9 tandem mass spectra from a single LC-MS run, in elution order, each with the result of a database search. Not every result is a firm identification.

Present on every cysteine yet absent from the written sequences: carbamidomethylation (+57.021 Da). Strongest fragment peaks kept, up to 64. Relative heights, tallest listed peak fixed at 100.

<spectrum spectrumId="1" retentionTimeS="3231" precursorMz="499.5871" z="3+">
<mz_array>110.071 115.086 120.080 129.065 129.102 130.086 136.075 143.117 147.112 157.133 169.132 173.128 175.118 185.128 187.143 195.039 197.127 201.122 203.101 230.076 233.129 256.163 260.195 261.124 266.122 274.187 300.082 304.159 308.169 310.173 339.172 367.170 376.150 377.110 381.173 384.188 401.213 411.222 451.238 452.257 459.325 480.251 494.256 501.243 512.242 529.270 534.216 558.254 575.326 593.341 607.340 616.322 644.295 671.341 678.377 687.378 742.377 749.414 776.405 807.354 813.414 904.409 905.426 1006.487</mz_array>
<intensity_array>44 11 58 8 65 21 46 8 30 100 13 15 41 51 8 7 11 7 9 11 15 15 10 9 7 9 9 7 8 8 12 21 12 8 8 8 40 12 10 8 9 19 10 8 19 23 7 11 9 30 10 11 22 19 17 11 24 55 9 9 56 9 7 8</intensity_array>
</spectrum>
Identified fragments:
ion	m/z
immonium H	110.071
immonium Y	136.075
y1+	175.118
int(AGH)	266.122
y2+	304.159
int(GHI)	308.169
b4+	367.170
int(PYD)	376.150
y3-NH3+	384.188
y3+	401.213
a5+	452.257
b5+	480.251
y4-NH3+	512.242
y4+	529.270
b6-H2O+	575.326
b6+	593.341
y5+	644.295
y6+	807.354
y7+	904.409
Likeliest peptide: TAGHILPYDQPER (confidence 99%)
Chemical formula: C66H101N19O21
Further peaks fit a co-eluting peptide: ALAALM(+15.99)TYK (2+, m/z 499.27): y1+ 147.112, b2+ 185.128, b3+ 256.163, y2+ 310.173, y3+ 411.222, y4+ 558.254, y5+ 671.341, y6+ 742.377, y7+ 813.414

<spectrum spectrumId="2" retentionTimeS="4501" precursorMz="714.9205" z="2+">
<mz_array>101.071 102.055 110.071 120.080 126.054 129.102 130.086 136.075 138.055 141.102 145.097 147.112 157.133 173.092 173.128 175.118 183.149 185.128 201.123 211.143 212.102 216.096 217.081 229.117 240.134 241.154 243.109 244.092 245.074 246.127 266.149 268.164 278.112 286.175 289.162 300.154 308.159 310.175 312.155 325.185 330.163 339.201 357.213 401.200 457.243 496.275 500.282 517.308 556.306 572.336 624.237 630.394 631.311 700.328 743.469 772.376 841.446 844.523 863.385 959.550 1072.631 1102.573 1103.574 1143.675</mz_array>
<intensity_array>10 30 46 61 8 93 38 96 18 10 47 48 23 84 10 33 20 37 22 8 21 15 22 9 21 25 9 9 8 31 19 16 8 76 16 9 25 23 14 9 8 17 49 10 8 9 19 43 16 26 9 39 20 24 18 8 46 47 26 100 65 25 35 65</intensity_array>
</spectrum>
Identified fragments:
ion	m/z
immonium Q	101.071
y1-H2O+	129.102
y1-NH3+	130.086
a2+	145.097
y1+	147.112
int(AI-CO)	157.133
b2+	173.092
int(AI)	185.128
int(ID-CO)	201.123
int(DT)	217.081
int(ID)	229.117
int(NQ)	243.109
b3-H2O+	268.164
b3+	286.175
int(AID)	300.154
int(IDT-H2O)	312.155
int(IDT)	330.163
b4-H2O+	339.201
b4+	357.213
int(AIDT)	401.200
y4-NH3+	500.282
y4+	517.308
y10++	572.336
y5+	630.394
y6+	743.469
y7+	844.523
y8+	959.550
y9+	1072.631
y10+	1143.675
Likeliest peptide: TAIAIDTIINQKK (confidence 99%)
Chemical formula: C63H113N17O20

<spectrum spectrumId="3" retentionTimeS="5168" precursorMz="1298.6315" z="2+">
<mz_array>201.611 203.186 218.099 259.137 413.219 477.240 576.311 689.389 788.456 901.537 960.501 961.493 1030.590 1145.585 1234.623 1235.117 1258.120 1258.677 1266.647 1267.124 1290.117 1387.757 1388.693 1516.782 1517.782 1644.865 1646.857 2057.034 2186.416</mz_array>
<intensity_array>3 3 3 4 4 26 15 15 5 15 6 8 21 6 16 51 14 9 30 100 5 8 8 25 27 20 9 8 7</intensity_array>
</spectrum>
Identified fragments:
ion	m/z
y2-NH3+	259.137
y5+	477.240
y6+	576.311
y7+	689.389
y8+	788.456
y9+	901.537
y17++	960.501
y10+	1030.590
y11+	1145.585
y12+	1258.677
prec-NH3++	1290.117
y13+	1387.757
y14+	1516.782
y14+ iso1	1517.782
y15+	1644.865
Likeliest peptide: VM(+15.99)EDADM(+15.99)KKEEIDEIVLVGGSTR (confidence 99%)
Chemical formula: C107H182N28O42S2

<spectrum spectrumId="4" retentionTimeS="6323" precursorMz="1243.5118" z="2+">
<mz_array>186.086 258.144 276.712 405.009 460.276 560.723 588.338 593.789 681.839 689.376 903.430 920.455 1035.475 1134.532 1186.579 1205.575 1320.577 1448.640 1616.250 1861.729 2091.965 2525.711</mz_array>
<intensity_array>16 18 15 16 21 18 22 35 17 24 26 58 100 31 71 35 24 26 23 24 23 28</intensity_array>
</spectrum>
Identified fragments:
ion	m/z
b2+	186.086
y2-H2O+	258.144
y4+	460.276
y5+	588.338
y6+	689.376
y8-NH3+	903.430
y8+	920.455
y9+	1035.475
y10+	1134.532
y11+	1205.575
y12+	1320.577
y13+	1448.640
Likeliest peptide: NADM(+15.99)SEDMQQDAVDCATQALEK (confidence 55%); else NADMSEDM(+15.99)QQDAVDCATQALEK (confidence 35%)
The fragments leave the site open.

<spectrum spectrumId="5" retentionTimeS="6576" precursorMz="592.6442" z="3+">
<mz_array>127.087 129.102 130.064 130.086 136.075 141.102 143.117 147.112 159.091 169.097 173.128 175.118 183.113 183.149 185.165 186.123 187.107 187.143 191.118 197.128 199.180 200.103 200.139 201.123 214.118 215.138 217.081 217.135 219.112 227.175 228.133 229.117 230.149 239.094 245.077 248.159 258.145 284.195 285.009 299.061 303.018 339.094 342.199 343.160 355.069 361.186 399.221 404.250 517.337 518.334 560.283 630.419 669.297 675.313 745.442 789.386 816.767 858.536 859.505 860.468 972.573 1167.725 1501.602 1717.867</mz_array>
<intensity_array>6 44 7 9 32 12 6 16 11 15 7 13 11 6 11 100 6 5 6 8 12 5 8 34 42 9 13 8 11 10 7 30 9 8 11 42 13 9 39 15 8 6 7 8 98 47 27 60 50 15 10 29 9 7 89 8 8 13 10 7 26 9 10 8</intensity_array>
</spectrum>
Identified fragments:
ion	m/z
y1-H2O+	129.102
y1-NH3+	130.086
y1+	147.112
int(VT-CO)	173.128
int(VT-H2O)	183.113
a2+	186.123
int(FA-CO)	191.118
int(II-CO)	199.180
int(AQ)	200.103
int(NI-CO)	200.139
int(VT)	201.123
b2+	214.118
int(DE-CO)	217.081
int(FA)	219.112
int(II)	227.175
int(NI)	228.133
int(ID)	229.117
y2-H2O+	230.149
int(DE)	245.077
y2+	248.159
int(GVT)	258.145
int(IIG)	284.195
int(NID)	343.160
b3+	361.186
int(DIIG)	399.221
y4+	404.250
y5+	517.337
b5+	560.283
y6+	630.419
b6+	675.313
y7+	745.442
y8+	858.536
y9+	972.573
Likeliest peptide: NVFAQDENIDIIGVTK (confidence 99%)
Chemical formula: C78H126N20O27

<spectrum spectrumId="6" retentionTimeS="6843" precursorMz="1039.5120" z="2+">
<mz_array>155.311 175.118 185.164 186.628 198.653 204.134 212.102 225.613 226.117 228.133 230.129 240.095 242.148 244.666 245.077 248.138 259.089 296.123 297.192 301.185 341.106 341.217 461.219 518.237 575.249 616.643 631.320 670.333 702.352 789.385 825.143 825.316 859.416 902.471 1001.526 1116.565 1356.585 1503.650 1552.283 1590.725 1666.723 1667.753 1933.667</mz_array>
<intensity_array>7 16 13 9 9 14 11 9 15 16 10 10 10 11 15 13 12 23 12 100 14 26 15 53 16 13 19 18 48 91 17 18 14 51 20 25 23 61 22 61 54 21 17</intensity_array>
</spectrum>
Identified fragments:
ion	m/z
a2+	185.164
y2+	204.134
int(VQ)	228.133
int(ALG)	242.148
y3+	301.185
b3+	341.217
y4+	461.219
y5+	518.237
y6+	631.320
y7+	702.352
y8+	789.385
y9+	902.471
y10+	1001.526
y11+	1116.565
y16+	1590.725
Likeliest peptide: IVQFGDSSQDVISALGCPGK (confidence 99%)
Chemical formula: C89H144N24O31S

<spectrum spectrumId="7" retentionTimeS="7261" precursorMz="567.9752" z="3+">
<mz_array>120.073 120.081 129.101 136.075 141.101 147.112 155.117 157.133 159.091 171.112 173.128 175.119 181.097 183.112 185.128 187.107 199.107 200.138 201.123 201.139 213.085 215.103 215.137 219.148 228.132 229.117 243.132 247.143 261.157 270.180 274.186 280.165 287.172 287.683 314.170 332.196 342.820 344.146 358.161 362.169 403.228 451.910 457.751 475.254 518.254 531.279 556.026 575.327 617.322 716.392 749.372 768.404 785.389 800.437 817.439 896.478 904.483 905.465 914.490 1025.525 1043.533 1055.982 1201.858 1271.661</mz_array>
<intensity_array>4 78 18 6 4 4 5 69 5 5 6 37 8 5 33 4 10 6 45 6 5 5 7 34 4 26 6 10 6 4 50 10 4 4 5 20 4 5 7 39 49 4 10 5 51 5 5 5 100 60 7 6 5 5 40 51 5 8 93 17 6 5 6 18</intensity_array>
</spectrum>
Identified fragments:
ion	m/z
immonium F	120.081
a2+	157.133
int(PT-CO)	171.112
int(TV-CO)	173.128
y1+	175.119
int(PT-H2O)	181.097
int(TV-H2O)	183.112
b2+	185.128
int(VD-CO)	187.107
int(PT)	199.107
int(TV)	201.123
int(VD)	215.103
int(LE-CO)	215.137
int(FV-CO)	219.148
int(DL)	229.117
int(LE)	243.132
int(FV)	247.143
int(IF)	261.157
y2+	274.186
int(VVD)	314.170
b3+	332.196
int(VDE)	344.146
int(DLE)	358.161
int(FVD)	362.169
y3+	403.228
y8++	457.751
int(IFVD)	475.254
y4+	518.254
y5+	617.322
y6+	716.392
y7+	817.439
y8-H2O+	896.478
y8+	914.490
y9-H2O+	1025.525
y9+	1043.533
Likeliest peptide: AIFVDLEPTVVDEVR (confidence 99%)
Chemical formula: C77H124N18O25

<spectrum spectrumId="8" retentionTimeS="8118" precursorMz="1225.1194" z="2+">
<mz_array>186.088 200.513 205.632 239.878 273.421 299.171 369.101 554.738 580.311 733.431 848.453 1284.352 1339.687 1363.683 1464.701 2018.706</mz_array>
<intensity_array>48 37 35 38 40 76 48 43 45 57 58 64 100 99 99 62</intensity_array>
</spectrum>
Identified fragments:
ion	m/z
b2+	186.088
b3+	299.171
b7-NH3+	580.311
y6+	733.431
y7+	848.453
y13+	1363.683
Likeliest peptide: NAIAGGIFNDLGSGSNIDLCVITK (confidence 60%)

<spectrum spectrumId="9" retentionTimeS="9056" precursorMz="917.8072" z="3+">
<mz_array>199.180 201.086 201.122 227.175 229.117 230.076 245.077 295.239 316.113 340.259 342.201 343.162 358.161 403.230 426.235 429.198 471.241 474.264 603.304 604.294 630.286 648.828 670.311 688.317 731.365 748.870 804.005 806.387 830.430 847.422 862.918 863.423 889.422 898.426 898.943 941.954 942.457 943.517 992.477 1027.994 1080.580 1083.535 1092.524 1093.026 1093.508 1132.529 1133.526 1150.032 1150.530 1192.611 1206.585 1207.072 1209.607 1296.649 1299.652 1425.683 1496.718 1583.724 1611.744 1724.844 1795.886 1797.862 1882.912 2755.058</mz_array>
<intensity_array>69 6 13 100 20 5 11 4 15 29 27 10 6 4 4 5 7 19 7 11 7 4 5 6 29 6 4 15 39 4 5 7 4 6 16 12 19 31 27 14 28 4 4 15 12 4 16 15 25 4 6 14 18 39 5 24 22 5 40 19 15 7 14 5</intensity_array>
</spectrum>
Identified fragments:
ion	m/z
a2+	199.180
int(EA)	201.086
int(LD-CO)	201.122
b2+	227.175
int(LD)	229.117
int(DE)	245.077
int(DEA)	316.113
b3+	340.259
int(LLD)	342.201
int(LDE)	358.161
y3+	403.230
int(LDEA)	429.198
int(LLDE)	471.241
y4+	474.264
y5+	603.304
y11++	648.828
y6+	731.365
y13++	748.870
y14++	806.387
y7+	830.430
y15++	862.918
y15++ iso1	863.423
y16-H2O++	889.422
y17++	941.954
y17++ iso1	942.457
y8+	943.517
y18++	992.477
y19++	1027.994
y9+	1080.580
y20-H2O++	1083.535
y20++	1092.524
y21++	1150.032
y21++ iso1	1150.530
y10-NH3+	1192.611
y22++	1206.585
y10+	1209.607
y11+	1296.649
y12+	1425.683
y13+	1496.718
y14+	1611.744
y15+	1724.844
y16+	1795.886
y17+	1882.912
Likeliest peptide: LLLLDEATSALDAESEHLVQEAIDR (confidence 99%)
Chemical formula: C118H195N31O44

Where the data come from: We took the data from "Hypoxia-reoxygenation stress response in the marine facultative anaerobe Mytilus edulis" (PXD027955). Sample: Mytilus edulis. The sample: material: digestive gland mitochondria; extract: phosphoprotein enrichment; treatment: normoxic control. Digested with trypsin. Note that the instrument was Q Exactive.